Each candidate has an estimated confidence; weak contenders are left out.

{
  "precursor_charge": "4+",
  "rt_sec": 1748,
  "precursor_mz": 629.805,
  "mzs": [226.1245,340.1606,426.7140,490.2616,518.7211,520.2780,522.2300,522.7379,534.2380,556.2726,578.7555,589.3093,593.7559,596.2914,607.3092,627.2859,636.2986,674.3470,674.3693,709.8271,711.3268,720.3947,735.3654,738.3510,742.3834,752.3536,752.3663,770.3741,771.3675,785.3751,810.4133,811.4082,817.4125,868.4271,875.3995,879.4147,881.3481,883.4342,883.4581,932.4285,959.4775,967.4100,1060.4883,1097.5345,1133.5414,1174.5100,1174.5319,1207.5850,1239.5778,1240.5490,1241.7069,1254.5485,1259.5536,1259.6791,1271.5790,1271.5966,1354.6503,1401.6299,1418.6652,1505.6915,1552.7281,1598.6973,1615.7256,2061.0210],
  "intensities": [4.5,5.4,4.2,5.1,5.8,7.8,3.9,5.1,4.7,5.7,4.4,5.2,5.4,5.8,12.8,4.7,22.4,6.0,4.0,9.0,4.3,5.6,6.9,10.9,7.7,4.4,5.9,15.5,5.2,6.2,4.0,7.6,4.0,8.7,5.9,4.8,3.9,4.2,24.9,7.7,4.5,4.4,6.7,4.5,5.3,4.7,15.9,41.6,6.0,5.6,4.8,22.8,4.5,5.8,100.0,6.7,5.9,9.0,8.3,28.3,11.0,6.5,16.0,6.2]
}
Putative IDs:
1. YIDKSYIQSFPNQGHTM[Oxidation]NASAK | high
Modifications: oxidation on M17
Theoretical neutral mass: 2515.1802 Da
Bonds covered: 13 of 21
Neutral mass: 2515.191 Da
Order not fixed by the main ion series: Y1-K4, T16-M17, N18-K22
Identified fragments:
int(PNQ) 340.1606
y5+ 490.2616
b4+ 520.2780
y10-NH3++ 522.2300
y11-H2O++ 578.7555
b5-H2O+ 589.3093
b5+ 607.3092
y12-H2O++ 627.2859
y12++ 636.2986
y7-CH4SO+ 674.3470
y13++ 709.8271
y7+ 738.3510
a6+ 742.3834
b6-H2O+ 752.3663
b6+ 770.3741
y8-CH4SO+ 811.4082
y9-CH4SO+ 868.4271
y8+ 875.3995
b7+ 883.4581
y9+ 932.4285
y10+ 1060.4883
y11+ 1174.5319
y12-CH4SO+ 1207.5850
y12-NH3+ 1254.5485
y12+ 1271.5790
y13-CH4SO+ 1354.6503
y13-NH3+ 1401.6299
y13+ 1418.6652
y14+ 1505.6915
y15-H2O+ 1615.7256
y19-CH4SO+ 2061.0210

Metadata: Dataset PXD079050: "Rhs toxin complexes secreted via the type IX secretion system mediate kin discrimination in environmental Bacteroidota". This one is from Chryseobacterium nematophagum. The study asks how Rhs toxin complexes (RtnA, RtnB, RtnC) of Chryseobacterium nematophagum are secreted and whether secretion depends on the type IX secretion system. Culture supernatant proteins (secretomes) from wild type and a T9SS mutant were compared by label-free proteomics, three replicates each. Sample conditions: material: culture supernatant (secreted proteins); genotype: wild type; time: overnight culture; extract: TCA precipitation. Digestion of the proteins employed trypsin. Data acquired on timsTOF HT.